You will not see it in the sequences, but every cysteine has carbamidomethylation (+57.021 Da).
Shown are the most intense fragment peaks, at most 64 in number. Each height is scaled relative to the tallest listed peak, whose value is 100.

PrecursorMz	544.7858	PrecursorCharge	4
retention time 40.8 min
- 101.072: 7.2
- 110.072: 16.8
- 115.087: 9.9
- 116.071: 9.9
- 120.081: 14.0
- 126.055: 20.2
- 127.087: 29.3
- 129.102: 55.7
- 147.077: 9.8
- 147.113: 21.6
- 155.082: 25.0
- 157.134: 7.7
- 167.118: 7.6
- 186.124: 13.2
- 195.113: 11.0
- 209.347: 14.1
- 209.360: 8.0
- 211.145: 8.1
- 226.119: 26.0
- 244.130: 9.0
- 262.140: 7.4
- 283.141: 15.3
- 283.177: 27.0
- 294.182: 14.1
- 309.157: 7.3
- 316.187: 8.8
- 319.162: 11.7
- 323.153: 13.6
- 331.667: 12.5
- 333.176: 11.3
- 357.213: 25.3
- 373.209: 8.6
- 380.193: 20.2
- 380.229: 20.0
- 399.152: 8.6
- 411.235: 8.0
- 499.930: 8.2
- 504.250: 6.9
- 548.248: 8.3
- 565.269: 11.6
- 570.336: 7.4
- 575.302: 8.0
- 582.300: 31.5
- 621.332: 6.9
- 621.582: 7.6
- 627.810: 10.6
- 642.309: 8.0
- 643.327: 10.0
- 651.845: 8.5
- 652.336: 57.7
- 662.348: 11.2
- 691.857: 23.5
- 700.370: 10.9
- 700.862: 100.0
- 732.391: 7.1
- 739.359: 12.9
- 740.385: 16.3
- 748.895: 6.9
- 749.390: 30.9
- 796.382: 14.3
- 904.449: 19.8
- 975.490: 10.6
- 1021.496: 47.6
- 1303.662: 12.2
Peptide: GNKPQGPPPPGKPQGPPPQ[+0.9840]GDK [99%]
Modified residues: deamidation on Q19
Chemical formula: C96H150N28O30
Peaks accounted for:
| m/z | ion |
|---|---|
| 101.07 | Imm-Q |
| 127.09 | internal GP-CO |
| 129.10 | y1-H2O |
| 147.11 | y1 |
| 155.08 | internal GP |
| 167.12 | internal PP-CO |
| 186.12 | internal GK |
| 195.11 | internal PP |
| 226.12 | internal PQ |
| 244.13 | y2-H2O |
| 262.14 | y2 |
| 283.14 | b3-NH3 |
| 283.18 | internal PGK |
| 319.16 | y3 |
| 331.67 | b7-NH3^2+ |
| 380.19 | b4-NH3 |
| 380.23 | internal PPGK |
| 399.15 | internal PQ[+0.9840]GD |
| 411.24 | internal KPQG |
| 499.93 | y15^3+ |
| 565.27 | b6-NH3 |
| 575.30 | y11^2+ |
| 582.30 | b6 |
| 642.31 | y6 |
| 643.33 | y13-H2O^2+ |
| 652.34 | y13^2+ |
| 691.86 | y14-H2O^2+ |
| 700.86 | y14^2+ |
| 739.36 | y7 |
| 740.39 | y15-H2O^2+ |
| 749.39 | y15^2+ |
| 796.38 | y8 |
| 1021.50 | y10 |
| 1303.66 | y13 |

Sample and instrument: Material from Homo sapiens was analysed. Conditions of this sample: material: stimulated saliva; extract: LysC and trypsin digest; method: nano-LC C18 reversed phase, Q Exactive HF, top12 DDA HCD. Ion dissociation was performed by HCD.